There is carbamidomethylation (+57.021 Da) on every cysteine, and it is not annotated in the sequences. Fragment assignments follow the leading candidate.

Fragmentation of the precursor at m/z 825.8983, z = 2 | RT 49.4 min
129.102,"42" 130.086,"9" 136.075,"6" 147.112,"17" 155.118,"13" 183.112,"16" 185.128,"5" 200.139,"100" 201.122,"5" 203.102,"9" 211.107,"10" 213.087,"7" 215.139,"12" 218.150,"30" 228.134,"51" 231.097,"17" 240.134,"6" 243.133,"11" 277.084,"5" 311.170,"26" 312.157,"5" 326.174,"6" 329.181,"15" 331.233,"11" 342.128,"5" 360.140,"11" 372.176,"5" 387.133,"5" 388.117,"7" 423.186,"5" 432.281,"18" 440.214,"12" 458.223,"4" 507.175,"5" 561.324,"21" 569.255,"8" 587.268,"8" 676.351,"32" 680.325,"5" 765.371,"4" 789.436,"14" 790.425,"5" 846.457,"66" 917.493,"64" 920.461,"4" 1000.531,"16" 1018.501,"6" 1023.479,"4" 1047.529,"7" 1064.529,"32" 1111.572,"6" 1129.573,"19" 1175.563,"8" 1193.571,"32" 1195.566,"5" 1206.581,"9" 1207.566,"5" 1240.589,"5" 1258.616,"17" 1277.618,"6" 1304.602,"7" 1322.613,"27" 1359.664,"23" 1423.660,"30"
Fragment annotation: 129.102: y1-H2O; 130.086: y1-NH3; 147.112: y1; 185.128: int(IA); 200.139: a2; 201.122: y2-NH3; 203.102: int(TE-CO); 211.107: b2-NH3; 213.087: int(TE-H2O); 215.139: int(LT); 218.150: y2; 228.134: b2; 231.097: int(TE); 277.084: int(EM(+15.99)); 311.170: b3-H2O; 312.157: b3-NH3; 329.181: b3; 331.233: y3; 342.128: int(TEE-H2O); 360.140: int(TEE); 432.281: y4; 440.214: b4-H2O; 458.223: b4; 507.175: int(TEEM(+15.99)); 561.324: y5; 569.255: b5-H2O; 587.268: b5; 676.351: y6; 789.436: y7; 846.457: y8; 917.493: y9; 1000.531: y10-CH4SO; 1064.529: y10; 1129.573: y11-CH4SO; 1175.563: y11-H2O; 1193.571: y11; 1258.616: y12-CH4SO; 1304.602: y12-H2O; 1322.613: y12; 1359.664: y13-CH4SO; 1423.660: y13
Suggested sequence: NLTEEM(+15.99)AGLDETIAK (prob. 0.99)
PTMs: oxidation on M6
Theoretical neutral mass: 1649.7818 Da
Error: +0.1 ppm
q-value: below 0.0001
Neutral mass: 1649.782 Da

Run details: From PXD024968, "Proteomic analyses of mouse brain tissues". Sampled organism(s): Mus musculus. For digestion, trypsin was used. Instrument and fragmentation method: Q Exactive HF, HCD.